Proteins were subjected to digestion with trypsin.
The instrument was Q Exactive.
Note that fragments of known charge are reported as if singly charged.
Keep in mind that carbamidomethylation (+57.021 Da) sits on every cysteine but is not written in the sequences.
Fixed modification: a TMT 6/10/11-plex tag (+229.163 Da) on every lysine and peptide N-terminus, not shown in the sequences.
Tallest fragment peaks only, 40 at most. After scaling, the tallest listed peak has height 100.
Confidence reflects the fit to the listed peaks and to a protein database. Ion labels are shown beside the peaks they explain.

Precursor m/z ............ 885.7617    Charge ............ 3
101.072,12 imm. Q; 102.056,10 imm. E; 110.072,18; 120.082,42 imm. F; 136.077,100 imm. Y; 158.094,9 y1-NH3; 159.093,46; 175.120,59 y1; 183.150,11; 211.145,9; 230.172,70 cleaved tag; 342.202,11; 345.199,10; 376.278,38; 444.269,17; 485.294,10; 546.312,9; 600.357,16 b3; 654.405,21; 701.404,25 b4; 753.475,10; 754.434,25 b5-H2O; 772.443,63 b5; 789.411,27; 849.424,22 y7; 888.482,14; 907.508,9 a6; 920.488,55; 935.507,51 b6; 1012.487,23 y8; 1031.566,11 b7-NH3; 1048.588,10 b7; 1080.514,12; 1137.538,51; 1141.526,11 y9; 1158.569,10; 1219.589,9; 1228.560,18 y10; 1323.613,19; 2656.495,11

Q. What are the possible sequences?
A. EIQTAYLESYSEYGQNIFDR 0.99